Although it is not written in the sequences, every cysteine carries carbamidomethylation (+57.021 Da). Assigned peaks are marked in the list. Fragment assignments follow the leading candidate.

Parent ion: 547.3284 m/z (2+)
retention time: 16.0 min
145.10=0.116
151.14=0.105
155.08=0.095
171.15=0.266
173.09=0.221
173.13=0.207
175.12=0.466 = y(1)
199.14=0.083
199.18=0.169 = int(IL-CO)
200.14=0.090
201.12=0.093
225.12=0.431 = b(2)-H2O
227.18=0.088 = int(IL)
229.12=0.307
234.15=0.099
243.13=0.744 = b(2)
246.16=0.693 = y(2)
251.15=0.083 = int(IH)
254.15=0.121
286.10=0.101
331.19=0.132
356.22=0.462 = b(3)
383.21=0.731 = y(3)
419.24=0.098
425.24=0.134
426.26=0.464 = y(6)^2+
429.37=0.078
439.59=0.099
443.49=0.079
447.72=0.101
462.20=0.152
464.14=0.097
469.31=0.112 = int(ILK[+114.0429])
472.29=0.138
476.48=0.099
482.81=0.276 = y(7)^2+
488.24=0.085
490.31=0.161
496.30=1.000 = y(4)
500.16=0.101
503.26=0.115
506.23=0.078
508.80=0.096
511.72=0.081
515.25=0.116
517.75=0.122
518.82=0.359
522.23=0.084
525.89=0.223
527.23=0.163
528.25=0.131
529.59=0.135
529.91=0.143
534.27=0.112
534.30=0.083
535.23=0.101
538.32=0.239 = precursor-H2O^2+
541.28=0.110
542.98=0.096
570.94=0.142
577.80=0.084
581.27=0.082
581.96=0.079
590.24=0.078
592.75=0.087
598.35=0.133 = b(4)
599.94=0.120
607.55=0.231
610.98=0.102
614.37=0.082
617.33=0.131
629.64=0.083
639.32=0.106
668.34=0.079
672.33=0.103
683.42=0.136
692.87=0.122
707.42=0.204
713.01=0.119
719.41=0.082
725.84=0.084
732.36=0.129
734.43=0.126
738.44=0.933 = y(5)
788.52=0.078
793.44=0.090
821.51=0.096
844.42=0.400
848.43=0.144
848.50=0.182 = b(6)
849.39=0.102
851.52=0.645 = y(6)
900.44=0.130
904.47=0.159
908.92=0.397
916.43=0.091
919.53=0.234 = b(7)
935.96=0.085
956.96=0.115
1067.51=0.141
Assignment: [+42.0106]-SILK[+114.0429]IHAR - near certain
Modified residues: acetylation on the N-terminus and a diglycine remnant of ubiquitin on K4
Molecular formula: C48H84N16O13
Monoisotopic mass: 1092.6404 Da
Share of listed intensity explained: 44%
Bonds covered: 7 of 7
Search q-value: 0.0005
Protein match: Alpha-enolase (ENO1, P06733)
Protein's organism: Homo sapiens
Measured neutral mass: 1092.642 Da
Residues whose order the peaks leave open: none

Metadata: Organism(s): Homo sapiens. The study develops proteome birthdating, which barcodes proteins by their time of synthesis with NeuCode isotopic lysine labels, to measure turnover and the age distribution of ubiquitinated proteins in human cells. These two runs are vehicle (DMSO) treated replicates. The sample: treatment: vehicle (DMSO). Cleavage enzyme: trypsin. Instrument and fragmentation method: Orbitrap Fusion Lumos, HCD.